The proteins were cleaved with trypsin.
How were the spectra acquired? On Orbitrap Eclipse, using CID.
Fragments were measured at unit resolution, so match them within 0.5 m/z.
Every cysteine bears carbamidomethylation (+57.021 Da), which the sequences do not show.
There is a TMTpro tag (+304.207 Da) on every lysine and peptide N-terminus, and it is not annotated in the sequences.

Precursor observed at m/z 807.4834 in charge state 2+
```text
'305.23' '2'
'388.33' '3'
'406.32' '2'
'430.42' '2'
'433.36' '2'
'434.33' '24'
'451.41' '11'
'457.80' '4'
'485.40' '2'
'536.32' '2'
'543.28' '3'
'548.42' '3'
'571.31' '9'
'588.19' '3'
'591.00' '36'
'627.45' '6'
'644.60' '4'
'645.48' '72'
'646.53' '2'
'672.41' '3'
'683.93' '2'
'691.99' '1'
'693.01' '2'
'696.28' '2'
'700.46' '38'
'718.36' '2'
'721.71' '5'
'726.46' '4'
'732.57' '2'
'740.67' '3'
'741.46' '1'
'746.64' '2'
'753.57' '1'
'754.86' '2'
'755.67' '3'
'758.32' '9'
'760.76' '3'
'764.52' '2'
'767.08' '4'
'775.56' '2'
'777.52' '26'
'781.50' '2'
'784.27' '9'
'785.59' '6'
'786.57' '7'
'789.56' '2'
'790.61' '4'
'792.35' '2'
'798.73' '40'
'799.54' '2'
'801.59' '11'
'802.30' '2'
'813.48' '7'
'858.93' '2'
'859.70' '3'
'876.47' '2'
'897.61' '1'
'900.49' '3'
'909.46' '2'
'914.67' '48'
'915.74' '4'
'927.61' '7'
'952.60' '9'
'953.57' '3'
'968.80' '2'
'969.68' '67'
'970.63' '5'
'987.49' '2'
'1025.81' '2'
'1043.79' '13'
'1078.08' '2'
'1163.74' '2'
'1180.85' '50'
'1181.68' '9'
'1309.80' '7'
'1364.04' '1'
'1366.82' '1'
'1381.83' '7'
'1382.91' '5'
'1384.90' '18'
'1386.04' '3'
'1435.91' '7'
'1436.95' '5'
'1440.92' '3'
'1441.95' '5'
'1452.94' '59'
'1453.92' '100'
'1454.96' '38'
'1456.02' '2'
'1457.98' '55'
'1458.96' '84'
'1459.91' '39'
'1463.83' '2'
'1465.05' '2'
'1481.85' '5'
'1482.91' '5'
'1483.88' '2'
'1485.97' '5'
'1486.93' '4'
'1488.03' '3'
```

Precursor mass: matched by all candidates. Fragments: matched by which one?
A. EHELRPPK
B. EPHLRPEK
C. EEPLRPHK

Answer: A

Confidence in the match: 0.99
Peaks accounted for: 406.32 a1; 434.33 b1; 451.41 y1; 548.42 y2; 571.31 b2; 591.00 y7(2+); 627.45 y3-H2O; 645.48 y3; 646.53 y3 M+1; 672.41 a3; 700.46 b3; 798.73 precursor-H2O(2+); 801.59 y4; 813.48 b4; 914.67 y5; 915.74 y5 M+1; 952.60 b5-NH3; 953.57 b5-NH3 M+1; 969.68 b5; 970.63 b5 M+1; 1043.79 y6; 1180.85 y7; 1181.68 y7 M+1